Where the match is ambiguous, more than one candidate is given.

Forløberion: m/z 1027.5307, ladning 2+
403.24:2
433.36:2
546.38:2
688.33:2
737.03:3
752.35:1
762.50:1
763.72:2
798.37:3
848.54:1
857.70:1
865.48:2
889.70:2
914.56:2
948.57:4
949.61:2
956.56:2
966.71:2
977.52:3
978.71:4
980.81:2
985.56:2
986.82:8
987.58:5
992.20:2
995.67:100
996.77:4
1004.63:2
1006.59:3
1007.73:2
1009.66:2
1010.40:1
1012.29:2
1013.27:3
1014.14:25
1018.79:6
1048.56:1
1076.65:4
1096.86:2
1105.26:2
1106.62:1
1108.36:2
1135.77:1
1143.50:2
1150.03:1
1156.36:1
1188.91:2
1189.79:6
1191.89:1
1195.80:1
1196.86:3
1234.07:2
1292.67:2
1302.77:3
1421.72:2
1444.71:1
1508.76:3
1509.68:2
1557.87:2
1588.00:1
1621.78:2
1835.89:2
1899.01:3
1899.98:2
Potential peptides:
- (+304.21)-QISETNVILSM(+15.99)DNNR - 0.90
PTMs: a TMTpro tag on the N-terminus and oxidation on M11
Formula: C78[13C]7H145N23[15N]2O31S
Matched intensity: 15%
From protein: Keratin, type II cytoskeletal 1 (KRT1, P04264)
Position in protein: 329-343
Observed mass: 2053.047 Da
Termini: one end was not made by the enzyme
Fragment annotation: y3 = 403.24; y6 = 752.35; y8 = 978.71; y13 = 1508.76; b1 = 433.36; b2 = 546.38; b6 = 977.52; b7 = 1076.65; b8 = 1189.79; b9 = 1302.77; precursor-18^2 = 1018.79; y13 iso1 = 1509.68

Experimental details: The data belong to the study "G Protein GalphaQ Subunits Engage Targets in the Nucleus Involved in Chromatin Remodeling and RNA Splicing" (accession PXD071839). Sample: Homo sapiens. Conditions of this sample: strain: HEK293A; material: cells; extract: streptavidin pulldown of biotinylated proteins; multiplexed conditions: Galphaq(Q209L)-TurboID, Galphaq(wild type)-TurboID, TurboID-CaaX control. The peptides result from digestion with trypsin. The instrument in this experiment was Orbitrap Fusion; ions were fragmented by CID. Fragments were measured at unit resolution, so match them within 0.5 m/z.